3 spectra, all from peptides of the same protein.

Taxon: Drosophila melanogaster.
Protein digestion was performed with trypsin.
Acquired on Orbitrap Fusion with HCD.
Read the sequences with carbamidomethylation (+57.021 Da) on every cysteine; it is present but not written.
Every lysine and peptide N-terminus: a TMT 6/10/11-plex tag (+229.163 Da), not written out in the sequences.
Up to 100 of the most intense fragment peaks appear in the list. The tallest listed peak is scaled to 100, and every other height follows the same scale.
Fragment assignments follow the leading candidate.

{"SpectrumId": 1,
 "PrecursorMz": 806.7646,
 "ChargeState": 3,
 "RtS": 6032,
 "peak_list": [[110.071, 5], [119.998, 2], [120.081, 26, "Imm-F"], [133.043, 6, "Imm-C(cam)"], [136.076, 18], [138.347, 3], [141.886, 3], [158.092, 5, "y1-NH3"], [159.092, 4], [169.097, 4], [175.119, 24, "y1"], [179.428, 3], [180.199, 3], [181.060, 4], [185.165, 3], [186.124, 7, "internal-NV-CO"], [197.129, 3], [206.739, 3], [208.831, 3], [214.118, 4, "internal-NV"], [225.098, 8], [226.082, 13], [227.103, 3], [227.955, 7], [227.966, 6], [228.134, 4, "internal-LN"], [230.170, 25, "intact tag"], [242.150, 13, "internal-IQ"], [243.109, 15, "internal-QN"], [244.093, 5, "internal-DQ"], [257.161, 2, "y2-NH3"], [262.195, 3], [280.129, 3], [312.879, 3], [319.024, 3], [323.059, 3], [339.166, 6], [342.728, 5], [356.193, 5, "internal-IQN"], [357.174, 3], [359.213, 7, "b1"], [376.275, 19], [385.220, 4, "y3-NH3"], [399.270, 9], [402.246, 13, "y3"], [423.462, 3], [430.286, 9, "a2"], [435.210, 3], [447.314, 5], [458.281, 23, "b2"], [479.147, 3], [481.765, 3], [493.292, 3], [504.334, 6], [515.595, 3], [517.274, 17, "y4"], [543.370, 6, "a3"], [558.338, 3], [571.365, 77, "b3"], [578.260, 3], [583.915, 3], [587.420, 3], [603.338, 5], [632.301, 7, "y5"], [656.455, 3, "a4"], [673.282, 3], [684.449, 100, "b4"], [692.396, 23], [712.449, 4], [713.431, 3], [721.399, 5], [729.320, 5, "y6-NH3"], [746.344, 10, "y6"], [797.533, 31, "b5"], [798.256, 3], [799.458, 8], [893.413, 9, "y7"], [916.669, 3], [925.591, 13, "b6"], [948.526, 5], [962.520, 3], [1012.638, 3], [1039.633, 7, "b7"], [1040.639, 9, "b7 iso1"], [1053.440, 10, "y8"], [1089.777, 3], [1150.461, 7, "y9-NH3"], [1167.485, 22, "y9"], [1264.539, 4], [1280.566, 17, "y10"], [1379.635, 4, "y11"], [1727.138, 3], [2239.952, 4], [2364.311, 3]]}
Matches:
* EVLIIQNVLNCFNDDQVR, 90%

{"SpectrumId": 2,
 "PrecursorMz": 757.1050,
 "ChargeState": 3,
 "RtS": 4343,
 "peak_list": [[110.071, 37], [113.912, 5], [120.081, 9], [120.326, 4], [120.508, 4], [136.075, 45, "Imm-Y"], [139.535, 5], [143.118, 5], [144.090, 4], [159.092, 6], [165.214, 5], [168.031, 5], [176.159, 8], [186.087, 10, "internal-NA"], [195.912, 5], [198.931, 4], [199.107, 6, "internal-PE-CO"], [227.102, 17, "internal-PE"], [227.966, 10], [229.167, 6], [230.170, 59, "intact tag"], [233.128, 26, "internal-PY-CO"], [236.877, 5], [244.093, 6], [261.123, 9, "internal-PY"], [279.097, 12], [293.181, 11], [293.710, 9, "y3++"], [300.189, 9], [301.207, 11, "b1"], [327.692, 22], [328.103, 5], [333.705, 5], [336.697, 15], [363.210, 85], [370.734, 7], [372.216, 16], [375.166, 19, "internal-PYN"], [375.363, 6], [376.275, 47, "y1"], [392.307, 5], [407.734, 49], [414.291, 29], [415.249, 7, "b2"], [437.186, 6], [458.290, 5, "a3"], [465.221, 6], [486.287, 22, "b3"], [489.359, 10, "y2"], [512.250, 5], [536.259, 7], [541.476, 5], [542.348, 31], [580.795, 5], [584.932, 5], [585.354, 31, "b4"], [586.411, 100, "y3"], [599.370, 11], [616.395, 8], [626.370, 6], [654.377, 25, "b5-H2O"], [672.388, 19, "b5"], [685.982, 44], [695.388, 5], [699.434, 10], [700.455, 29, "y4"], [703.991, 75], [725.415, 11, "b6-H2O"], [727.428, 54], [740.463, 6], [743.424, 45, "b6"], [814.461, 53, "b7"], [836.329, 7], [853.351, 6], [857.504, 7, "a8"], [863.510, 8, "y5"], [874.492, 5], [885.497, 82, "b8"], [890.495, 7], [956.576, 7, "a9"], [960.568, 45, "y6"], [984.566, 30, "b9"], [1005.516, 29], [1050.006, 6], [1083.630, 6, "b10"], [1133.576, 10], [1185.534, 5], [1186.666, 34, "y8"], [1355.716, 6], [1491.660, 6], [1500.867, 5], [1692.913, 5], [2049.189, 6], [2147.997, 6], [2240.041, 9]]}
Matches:
* ANAVSAAAVVPEPYNPLK, 99%

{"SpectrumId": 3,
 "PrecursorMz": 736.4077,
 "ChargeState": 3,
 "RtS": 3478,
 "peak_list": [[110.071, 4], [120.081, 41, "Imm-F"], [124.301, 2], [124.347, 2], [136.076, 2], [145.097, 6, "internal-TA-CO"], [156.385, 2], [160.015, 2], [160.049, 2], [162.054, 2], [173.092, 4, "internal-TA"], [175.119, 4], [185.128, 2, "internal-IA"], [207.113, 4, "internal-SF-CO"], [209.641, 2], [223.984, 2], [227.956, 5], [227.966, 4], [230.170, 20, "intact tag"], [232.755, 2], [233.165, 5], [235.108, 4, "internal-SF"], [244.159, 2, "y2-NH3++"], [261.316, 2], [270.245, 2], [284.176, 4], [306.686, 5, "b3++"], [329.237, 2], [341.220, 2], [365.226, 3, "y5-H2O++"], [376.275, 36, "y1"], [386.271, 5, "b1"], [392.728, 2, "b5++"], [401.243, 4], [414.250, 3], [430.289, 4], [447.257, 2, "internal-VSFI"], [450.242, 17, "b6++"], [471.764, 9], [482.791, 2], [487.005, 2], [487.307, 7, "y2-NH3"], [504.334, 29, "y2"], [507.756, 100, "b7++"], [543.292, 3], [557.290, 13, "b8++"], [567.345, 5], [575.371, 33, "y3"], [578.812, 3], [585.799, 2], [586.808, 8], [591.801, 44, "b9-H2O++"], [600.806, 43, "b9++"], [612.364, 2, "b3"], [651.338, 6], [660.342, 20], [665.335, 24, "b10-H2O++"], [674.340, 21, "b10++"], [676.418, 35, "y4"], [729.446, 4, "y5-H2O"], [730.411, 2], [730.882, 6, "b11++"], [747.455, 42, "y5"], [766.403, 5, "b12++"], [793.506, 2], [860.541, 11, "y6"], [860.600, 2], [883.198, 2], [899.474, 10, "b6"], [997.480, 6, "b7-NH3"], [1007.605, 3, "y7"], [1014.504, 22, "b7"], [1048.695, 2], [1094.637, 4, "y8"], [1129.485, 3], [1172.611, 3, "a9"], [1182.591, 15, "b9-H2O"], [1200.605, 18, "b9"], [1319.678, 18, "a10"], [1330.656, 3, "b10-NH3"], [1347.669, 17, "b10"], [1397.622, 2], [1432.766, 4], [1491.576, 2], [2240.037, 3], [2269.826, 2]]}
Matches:
* RPETADDVSFIATAQK, 99%

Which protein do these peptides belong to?
Caprin homolog (Capr, Q9I7D3).

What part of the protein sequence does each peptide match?
ANAVSAAAVVPEPYNPLK (93-110), EVLIIQNVLNCFNDDQVR (203-220), RPETADDVSFIATAQK (252-267).

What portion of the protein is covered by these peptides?
covered=52; length=961 residues; coverage=5%